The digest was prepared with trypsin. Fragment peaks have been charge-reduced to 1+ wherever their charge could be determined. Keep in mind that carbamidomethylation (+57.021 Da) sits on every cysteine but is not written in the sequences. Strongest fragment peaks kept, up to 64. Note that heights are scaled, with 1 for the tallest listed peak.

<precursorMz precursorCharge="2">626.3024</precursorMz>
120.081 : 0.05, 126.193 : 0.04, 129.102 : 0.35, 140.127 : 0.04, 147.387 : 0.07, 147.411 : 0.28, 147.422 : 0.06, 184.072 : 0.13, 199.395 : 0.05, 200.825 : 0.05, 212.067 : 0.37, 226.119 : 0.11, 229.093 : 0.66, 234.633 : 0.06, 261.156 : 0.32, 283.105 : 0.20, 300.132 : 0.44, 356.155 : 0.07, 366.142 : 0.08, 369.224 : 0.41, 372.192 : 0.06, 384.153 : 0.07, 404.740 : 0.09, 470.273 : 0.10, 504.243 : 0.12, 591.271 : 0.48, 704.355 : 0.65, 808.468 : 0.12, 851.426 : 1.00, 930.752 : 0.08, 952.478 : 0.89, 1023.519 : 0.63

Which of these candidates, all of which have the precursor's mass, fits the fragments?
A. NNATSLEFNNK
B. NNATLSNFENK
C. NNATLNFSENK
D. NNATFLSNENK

D. Matched ions (b and y): 6 for A, 6 for B, 6 for C and 9 for D.

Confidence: 0.99
Matched peaks: {"120.08": "Imm-F", "129.10": "y1-H2O", "212.07": "b2-NH3", "229.09": "b2", "261.16": "y2", "283.11": "b3-NH3", "300.13": "b3", "372.19": "y3-H2O", "384.15": "b4-NH3", "504.24": "y4", "591.27": "y5", "704.36": "y6", "851.43": "y7", "952.48": "y8", "1023.52": "y9"}